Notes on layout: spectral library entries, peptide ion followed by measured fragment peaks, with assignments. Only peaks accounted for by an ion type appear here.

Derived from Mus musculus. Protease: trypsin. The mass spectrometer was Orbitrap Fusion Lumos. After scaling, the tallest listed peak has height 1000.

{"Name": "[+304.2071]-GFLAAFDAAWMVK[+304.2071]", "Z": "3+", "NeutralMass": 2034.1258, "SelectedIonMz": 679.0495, "mass": [120.080, 159.091, 191.118, 219.112, 258.108, 258.123, 263.102, 290.132, 305.214, 318.126, 334.139, 362.235, 405.176, 434.253, 451.319, 481.309, 509.304, 550.387, 594.392, 622.387, 681.427, 693.424, 764.461, 867.506, 911.529, 938.544, 1026.555, 1097.592, 1140.631, 1168.628, 1354.709], "rel": [330, 423, 31, 39, 22, 45, 134, 45, 138, 24, 199, 33, 75, 29, 1000, 22, 158, 526, 39, 415, 342, 948, 907, 137, 147, 30, 283, 216, 22, 281, 69], "annotation": ["Imm-F", "Imm-W", "AF-CO internal", "AF internal", "DAA internal", "AW internal", "FD internal", "WM-CO internal", "tag ion", "WM internal", "AFD internal", "b1", "AAFD internal", "y4++", "y1", "a2", "b2", "y2", "a3", "b3", "y3", "b4", "b5", "y4", "b6", "y5", "b7", "b8", "a9", "b9", "b10"]}
Conf.: 99%

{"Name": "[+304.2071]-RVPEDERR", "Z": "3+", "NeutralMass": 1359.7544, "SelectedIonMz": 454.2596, "mass": [112.087, 157.108, 158.092, 175.119, 230.635, 231.161, 305.214, 331.220, 342.129, 443.236, 460.262, 543.357, 784.359, 801.384, 901.507], "rel": [130, 85, 142, 1000, 59, 114, 197, 49, 39, 64, 61, 92, 68, 51, 216], "annotation": ["Imm-R-NH3", "y1-H2O", "y1-NH3", "y1", "y3++", "b1++", "tag ion", "y2", "PED internal", "y3-NH3", "y3", "b2-NH3", "y6-NH3", "y6", "b5"]}
Conf.: 98%

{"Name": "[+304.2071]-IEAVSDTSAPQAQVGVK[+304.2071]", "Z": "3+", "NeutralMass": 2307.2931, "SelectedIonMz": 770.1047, "mass": [297.155, 305.214, 390.303, 418.297, 425.213, 451.319, 547.342, 550.387, 607.409, 618.377, 706.476, 717.446, 817.512, 905.573, 919.504, 1020.556, 1089.570, 1160.605, 1178.621], "rel": [139, 391, 121, 162, 86, 1000, 165, 156, 250, 438, 178, 240, 75, 68, 191, 63, 79, 116, 76], "annotation": ["APQ internal", "tag ion", "a1", "b1", "PQAQ internal", "y1", "b2", "y2", "y3", "b3", "y4", "b4", "y5-NH3", "y6", "b6", "b7", "b8-H2O", "b9-H2O", "b9"]}
Conf.: 99%

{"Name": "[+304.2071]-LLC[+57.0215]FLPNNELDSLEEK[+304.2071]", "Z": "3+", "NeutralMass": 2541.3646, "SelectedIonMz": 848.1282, "mass": [120.080, 173.128, 201.123, 211.144, 212.102, 229.118, 244.092, 305.214, 326.145, 390.303, 418.298, 451.319, 455.188, 531.382, 562.351, 568.276, 580.361, 663.417, 683.298, 691.411, 709.404, 810.485, 822.488, 838.480, 909.520, 923.570, 951.564, 1024.546, 1137.624], "rel": [421, 55, 64, 69, 187, 49, 68, 296, 152, 98, 414, 1000, 239, 332, 84, 67, 347, 96, 56, 534, 387, 254, 85, 780, 172, 189, 835, 144, 60], "annotation": ["Imm-F", "SL-CO internal", "SL internal", "LP internal", "PN internal", "LD internal", "NE internal", "tag ion", "PNN internal", "a1", "b1", "y1", "PNNE internal", "b2", "y2-H2O", "PNNEL internal", "y2", "a3", "PNNELD internal", "b3", "y3", "a4", "y4", "b4", "y5", "a5", "b5", "y6", "y7"]}
Conf.: 99%